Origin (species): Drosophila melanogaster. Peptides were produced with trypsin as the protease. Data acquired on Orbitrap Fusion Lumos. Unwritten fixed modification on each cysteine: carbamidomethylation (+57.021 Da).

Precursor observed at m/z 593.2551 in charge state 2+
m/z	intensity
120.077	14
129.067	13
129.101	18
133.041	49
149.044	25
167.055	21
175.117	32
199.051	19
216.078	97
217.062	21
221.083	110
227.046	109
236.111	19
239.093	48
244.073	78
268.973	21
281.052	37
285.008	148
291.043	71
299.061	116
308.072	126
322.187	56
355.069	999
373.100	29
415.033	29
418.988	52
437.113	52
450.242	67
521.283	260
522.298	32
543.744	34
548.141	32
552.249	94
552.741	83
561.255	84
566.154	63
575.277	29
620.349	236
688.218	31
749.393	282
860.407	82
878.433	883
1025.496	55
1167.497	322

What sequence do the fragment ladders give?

Precursor: m/z 593.2551; charge: 2+; neutral mass: 1184.496 Da.

y-ion ladder, read starting at the C-terminus, from H2O plus a proton (19.018):
y1 175.117: +156.099 = R
y2 322.187: +147.070 = F
y3 450.242: +128.055 = Q
y4 521.283: +71.041 = A
y5 620.349: +99.066 = V
y6 749.393: +129.044 = E
y7 878.433: +129.040 = E
Delta (MH+ - last y): 307.07 = possibly C(+57.02) + M(+15.99) (order not shown)

b-ion series, N-terminus onward, starting at 1.007 (a proton):
b2 308.072: +307.065 = possibly C(+57.02) + M(+15.99) (order not shown)
b3 437.113: +129.041 = E
b4 566.154: +129.041 = E

From these steps alone: [307.065 Da]EEVAQFR.

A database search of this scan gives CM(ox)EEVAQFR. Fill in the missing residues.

The gap of 307.065 is C(cam)M(ox), calculated 307.066.
The whole peptide comes to 1184.495 Da, against 1184.496 measured.

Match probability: 0.99
Annotated peaks: 175.117 = y1, 322.187 = y2, 450.242 = y3, 521.283 = y4, 620.349 = y5, 749.393 = y6, 878.433 = y7, 308.072 = b2, 437.113 = b3, 566.154 = b4, 244.073 = b2-CH4SO, 548.141 = b4-H2O, 133.041 = a1, 561.255 = p-CH4SO²⁺